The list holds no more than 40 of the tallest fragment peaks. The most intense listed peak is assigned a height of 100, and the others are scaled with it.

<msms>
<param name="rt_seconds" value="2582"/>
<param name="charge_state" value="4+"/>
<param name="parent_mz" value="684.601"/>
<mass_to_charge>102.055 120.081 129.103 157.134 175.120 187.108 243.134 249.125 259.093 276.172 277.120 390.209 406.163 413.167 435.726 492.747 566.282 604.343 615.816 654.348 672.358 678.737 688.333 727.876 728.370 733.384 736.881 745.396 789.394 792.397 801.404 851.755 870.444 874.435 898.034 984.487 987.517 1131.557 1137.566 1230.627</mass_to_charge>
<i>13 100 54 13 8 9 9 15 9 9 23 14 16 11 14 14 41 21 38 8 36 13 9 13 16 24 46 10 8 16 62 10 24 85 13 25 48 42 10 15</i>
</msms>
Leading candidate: VSFKPDAEIFEELVFNHETLSQR
Confidence: 99%
PTMs: none | Bond coverage: 16 of 22 | Protein: DNA gyrase subunit B (gyrB, A0A1M6D121) | Residues: 171-193 | Order not shown by the fragments: V1-S2, F3-K4, P5-A7, T19-L20, S21-Q22
Explained peaks: 102.055 [imm E] | 120.081 [imm F] | 175.120 [y1] | 187.108 [b2] | 243.134 [int EI] | 249.125 [int FE-CO] | 259.093 [int EE] | 276.172 [int FK] | 277.120 [int FE] | 390.209 [y3] | 406.163 [int FEE] | 413.167 [int PDAE] | 435.726 [y7^2] | 492.747 [y8^2] | 566.282 [y9^2] | 604.343 [y5] | 615.816 [y10^2] | 672.358 [y11^2] | 727.876 [y12-H2O^2] | 728.370 [b7-NH3] | 733.384 [y6] | 736.881 [y12^2] | 745.396 [b7] | 792.397 [y13-H2O^2] | 801.404 [y13^2] | 870.444 [y7] | 874.435 [b8] | 984.487 [y8] | 987.517 [b9] | 1131.557 [y9] | 1137.566 [y19^2] | 1230.627 [y10]

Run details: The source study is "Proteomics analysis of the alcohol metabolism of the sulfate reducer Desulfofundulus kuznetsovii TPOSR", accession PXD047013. This sample is of Desulfofundulus sp. TPOSR origin. The sample: strain: TPOSR (DSM 110707); genome: GCF_011393055.1; material: cells; treatment: lactate (20 mM) as electron donor; time: mid-exponential phase. Protease used: trypsin. Data were collected with HCD fragmentation on Orbitrap Exploris 480.